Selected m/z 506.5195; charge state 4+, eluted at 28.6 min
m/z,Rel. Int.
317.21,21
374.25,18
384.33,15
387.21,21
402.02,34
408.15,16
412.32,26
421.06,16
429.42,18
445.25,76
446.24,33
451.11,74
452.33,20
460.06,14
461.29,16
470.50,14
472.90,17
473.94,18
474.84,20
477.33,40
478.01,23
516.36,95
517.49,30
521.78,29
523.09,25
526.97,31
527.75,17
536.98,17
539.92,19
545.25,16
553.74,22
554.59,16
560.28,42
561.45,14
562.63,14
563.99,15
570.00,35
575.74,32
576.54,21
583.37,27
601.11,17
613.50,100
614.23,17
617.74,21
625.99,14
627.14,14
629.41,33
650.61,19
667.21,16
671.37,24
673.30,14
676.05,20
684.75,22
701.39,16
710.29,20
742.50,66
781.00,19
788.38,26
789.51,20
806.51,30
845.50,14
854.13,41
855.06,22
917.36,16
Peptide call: [Carbamidomethyl]-KIIKDGEQHEDLNEVAK
Conf.: possible, 45%
Other possibilities: K[Carbamidomethyl]IIKDGEQHEDLNEVAK, unlikely, 20%; KIIK[Carbamidomethyl]DGEQHEDLNEVAK, unlikely, 5%; something unlisted, unlikely, 30%
The site of the modification is ambiguous.
Neutral mass: 2022.049 Da
Assigned peaks, assuming the first: 613.50 (y(16)(3+)), 742.50 (y(13)(2+)), 560.28 (y(5)), 854.13 (b(14)(2+)), 575.74 (y(15)(3+)), 806.51 (y(14)(2+)), 412.32 (b(3)), 788.38 (y(7)), 553.74 (b(9)(2+)), 684.75 (y(12)(2+)), 317.21 (y(3)), 676.05 (b(11)(2+) or y(12)-H2O(2+)), 917.36 (y(8)), 384.33 (a(3)), 561.45 (y(5) isotope), 673.30 (y(6))

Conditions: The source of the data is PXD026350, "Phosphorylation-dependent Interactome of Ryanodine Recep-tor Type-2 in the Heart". In terms of species, the sample is from Mus musculus. Conditions of this sample: material: heart ventricle lysate. The enzyme used for digestion was trypsin. Instrument: LTQ Orbitrap Discovery, CID. Expect fragment mass errors of up to 0.5 m/z.